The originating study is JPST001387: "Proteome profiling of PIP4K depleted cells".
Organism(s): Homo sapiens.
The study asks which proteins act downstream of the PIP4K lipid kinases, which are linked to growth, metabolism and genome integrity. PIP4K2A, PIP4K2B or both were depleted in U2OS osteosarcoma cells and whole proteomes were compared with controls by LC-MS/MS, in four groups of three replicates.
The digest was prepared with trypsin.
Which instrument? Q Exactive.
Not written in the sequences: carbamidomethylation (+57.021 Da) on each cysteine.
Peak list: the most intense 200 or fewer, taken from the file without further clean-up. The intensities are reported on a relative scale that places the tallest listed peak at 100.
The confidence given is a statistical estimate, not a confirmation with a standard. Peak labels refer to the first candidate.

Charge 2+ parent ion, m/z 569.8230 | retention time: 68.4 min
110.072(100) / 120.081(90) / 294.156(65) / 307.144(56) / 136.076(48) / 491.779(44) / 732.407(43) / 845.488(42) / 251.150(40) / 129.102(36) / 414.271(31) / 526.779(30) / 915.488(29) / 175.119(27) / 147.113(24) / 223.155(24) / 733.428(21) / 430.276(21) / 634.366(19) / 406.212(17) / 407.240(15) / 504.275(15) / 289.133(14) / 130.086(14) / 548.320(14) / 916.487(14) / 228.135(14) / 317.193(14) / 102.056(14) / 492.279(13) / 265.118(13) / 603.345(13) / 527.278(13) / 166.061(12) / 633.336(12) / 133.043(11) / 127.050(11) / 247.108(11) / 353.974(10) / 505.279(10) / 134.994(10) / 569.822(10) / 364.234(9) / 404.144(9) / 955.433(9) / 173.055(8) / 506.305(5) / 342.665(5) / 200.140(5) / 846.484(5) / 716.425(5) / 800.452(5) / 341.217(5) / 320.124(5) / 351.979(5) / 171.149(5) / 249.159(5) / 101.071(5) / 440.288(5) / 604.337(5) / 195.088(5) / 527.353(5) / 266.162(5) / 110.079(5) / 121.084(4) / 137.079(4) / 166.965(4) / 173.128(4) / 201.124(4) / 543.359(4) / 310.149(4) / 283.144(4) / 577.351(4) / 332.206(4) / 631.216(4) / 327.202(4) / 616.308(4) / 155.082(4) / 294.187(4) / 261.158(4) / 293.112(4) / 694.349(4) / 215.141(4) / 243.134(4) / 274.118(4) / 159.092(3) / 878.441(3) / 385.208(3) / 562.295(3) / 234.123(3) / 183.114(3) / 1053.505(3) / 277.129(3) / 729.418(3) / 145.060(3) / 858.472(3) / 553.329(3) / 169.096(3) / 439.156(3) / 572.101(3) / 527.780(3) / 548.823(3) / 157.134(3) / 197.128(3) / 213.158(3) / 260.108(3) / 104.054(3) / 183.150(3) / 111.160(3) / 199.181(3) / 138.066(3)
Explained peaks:
mz,ion
147.113,y(1) +K
307.144,y(2) +C
406.212,y(3) +V
633.336,y(5) +QV
732.407,y(6) +V
845.488,y(7) +I
491.779,y(8)²⁺ +H
294.156,b(2) +(+43.01)-LH
407.240,b(3) +I
506.305,b(4) +V
634.366,b(5) +Q
130.086,y(1)-NH3
289.133,y(2)-H2O
616.308,y(5)-NH3
129.102,a(1)
266.162,a(2)
569.822,parent²⁺
200.140,internal-VQ-CO
213.158,internal-IV
223.155,internal-HI-CO
228.135,internal-VQ
251.150,internal-HI
260.108,internal-VC
327.202,internal-VQV
341.217,internal-IVQ
440.288,internal-IVQV
101.071,Imm-Q
110.072,Imm-H
133.043,Imm-C(cam)
492.279,y(8)²⁺ iso1
First choice: (+43.01)-LHIVQVVCK
Reliability: 0.90
Other contenders: nothing close
PTMs: carbamylation on the N-terminus
Formula: C50H87N15O13S
Calculated monoisotopic mass: 1137.6328 Da
Precursor mass error: -1.2 ppm
Explained intensity: 48%
Cleavages seen: 8 of 8
Protein match: Chloride intracellular channel protein 1 (CLIC1, O00299)